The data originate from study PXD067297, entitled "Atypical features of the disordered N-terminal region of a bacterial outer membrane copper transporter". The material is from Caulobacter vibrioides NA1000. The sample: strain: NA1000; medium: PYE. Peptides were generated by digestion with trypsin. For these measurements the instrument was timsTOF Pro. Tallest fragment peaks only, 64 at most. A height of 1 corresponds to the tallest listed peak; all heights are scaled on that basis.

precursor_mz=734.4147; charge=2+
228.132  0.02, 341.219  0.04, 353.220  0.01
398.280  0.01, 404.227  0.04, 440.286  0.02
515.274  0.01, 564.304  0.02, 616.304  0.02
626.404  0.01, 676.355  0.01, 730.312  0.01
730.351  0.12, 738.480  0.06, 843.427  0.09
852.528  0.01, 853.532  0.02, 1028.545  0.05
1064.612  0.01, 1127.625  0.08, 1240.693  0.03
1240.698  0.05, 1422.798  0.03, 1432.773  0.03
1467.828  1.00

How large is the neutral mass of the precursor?
First m/z − 1.00728, then × 2: 1466.815 Da.

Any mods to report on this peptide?
Yes, it is modified: carbamidomethylation on K5.

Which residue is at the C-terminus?
Arginine, i.e. R.

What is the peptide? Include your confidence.
VQIVK[Carbamidomethyl]INPDTQR, 90%

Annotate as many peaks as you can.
[(404.227, "y3"), (616.304, "y5"), (730.351, "y6"), (843.427, "y7"), (1028.545, "y8"), (1127.625, "y9"), (564.304, "y9++"), (1240.698, "y10"), (228.132, "b2"), (341.219, "b3"), (440.286, "b4"), (738.480, "b6"), (852.528, "b7"), (1064.612, "b9"), (1467.828, "prec")]

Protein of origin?
30S ribosomal protein S1 (CCNA_03702, A0A0H3CCW5), residues 253 to 264.